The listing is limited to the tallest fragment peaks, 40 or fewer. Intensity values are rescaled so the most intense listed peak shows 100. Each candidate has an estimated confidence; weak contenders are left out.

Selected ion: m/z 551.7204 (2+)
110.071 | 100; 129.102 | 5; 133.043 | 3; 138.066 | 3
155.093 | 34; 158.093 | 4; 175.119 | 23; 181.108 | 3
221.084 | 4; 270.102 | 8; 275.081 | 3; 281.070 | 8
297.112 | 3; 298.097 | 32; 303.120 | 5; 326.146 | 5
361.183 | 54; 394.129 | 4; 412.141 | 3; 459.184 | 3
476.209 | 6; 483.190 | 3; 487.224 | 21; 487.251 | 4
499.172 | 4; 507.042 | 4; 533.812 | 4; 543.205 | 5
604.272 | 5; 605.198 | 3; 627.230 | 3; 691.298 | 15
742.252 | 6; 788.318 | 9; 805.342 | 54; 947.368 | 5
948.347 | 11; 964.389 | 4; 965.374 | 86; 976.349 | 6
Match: HC(+57.02)NSQN(+0.98)GER
How sure: 99%
Alternatives: nothing close
Modified residues: carbamidomethylation on C2 and deamidation on N6
Explained intensity: 80%
Protein: Cytosolic acyl coenzyme A thioester hydrolase (ACOT7, O00154)
Location: 91-99
Species: Homo sapiens
Observed mass: 1101.426 Da
Assignments: y1 = 175.119, y3 = 361.183, y4 = 476.209, y5 = 604.272, y6 = 691.298, y7 = 805.342, y8 = 965.374, y8++ = 483.190, b2 = 298.097, b3 = 412.141, b4 = 499.172, b5 = 627.230, b6 = 742.252, y1-NH3 = 158.093, y4-NH3 = 459.184, y7-NH3 = 788.318, y8-H2O = 947.368, y8-NH3 = 948.347, b3-H2O = 394.129, a2 = 270.102, precursor-NH3++ = 543.205, int C(+57.02)N = 275.081, immonium H = 110.071, immonium C(cam) = 133.043

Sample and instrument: The sample was obtained from Homo sapiens. The sample: clinical group: histologically normal; time: adult; material: frontal cortex; extract: basic reversed-phase peptide fractionation; method: basic reversed-phase fractionation, LTQ Orbitrap Elite; fraction: 01. Proteolytic enzyme: trypsin. Fragmentation mode: HCD.